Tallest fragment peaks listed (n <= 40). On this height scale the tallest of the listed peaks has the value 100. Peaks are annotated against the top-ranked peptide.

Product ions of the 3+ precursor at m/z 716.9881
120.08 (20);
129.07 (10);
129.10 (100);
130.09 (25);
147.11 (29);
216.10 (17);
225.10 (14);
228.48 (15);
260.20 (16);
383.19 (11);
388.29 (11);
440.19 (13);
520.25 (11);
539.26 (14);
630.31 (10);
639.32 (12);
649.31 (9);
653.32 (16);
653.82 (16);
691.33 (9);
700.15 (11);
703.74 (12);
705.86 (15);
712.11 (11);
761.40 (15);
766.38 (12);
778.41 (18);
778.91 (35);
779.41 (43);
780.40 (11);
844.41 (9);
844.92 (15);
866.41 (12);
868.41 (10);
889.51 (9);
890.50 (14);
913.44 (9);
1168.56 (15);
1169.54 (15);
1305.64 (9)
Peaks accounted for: 120.08: F immonium
Likeliest peptide: STTESYVFHNHSNADFHR
Estimated probability: 60%
Also possible: none of these (40%)
Neutral mass: 2147.942 Da

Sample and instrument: The sample comes from Homo sapiens. Sample details: strain: HEK-293T; material: nuclear extract; extract: mNeonGreen-Trap immunoprecipitation. enzyme=trypsin. Spectra were recorded on Orbitrap Exploris 480 using HCD fragmentation.